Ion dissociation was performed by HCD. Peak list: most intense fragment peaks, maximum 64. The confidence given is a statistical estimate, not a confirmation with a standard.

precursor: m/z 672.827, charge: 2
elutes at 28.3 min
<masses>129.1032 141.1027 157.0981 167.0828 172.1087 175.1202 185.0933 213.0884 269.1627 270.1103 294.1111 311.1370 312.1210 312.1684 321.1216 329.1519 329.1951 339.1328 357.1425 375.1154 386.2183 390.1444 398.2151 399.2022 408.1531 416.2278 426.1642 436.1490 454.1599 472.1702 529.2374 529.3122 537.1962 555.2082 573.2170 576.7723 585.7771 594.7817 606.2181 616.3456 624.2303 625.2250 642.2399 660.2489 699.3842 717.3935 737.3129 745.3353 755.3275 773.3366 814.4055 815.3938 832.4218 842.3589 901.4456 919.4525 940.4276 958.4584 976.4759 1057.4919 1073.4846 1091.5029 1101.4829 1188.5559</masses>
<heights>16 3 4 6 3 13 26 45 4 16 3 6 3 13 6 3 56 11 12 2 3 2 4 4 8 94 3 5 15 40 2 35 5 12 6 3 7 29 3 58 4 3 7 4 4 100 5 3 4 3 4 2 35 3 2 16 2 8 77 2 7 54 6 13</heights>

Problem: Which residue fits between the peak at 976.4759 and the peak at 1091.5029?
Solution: For a gap of 115.0270, the match is aspartate (D), with residue mass 115.0269.

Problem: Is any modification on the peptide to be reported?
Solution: Negative.

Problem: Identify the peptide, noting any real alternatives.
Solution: GVPDGSDTSISPGR
Chance of being right: 99%
Next best: n/a

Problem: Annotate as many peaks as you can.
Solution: 175.1202 y(1)+ +R | 329.1951 y(3)+ +PG | 416.2278 y(4)+ +S | 529.3122 y(5)+ +I | 616.3456 y(6)+ +S | 717.3935 y(7)+ +T | 832.4218 y(8)+ +D | 919.4525 y(9)+ +S | 976.4759 y(10)+ +G | 1091.5029 y(11)+ +D | 1188.5559 y(12)+ +P | 594.7817 y(12)++ | 157.0981 b(2)+ +GV | 312.1684 y(3)-NH3+ | 398.2151 y(4)-H2O+ | 399.2022 y(4)-NH3+ | 699.3842 y(7)-H2O+ | 814.4055 y(8)-H2O+ | 815.3938 y(8)-NH3+ | 901.4456 y(9)-H2O+ | 958.4584 y(10)-H2O+ | 1073.4846 y(11)-H2O+ | 585.7771 y(12)-H2O++ | 129.1032 a(2)+ | 167.0828 SP-H2O internal | 185.0933 SP internal | 213.0884 PD internal | 270.1103 PDG internal | 357.1425 PDGS internal | 375.1154 DGSD internal | 472.1702 PDGSD internal | 573.2170 PDGSDT internal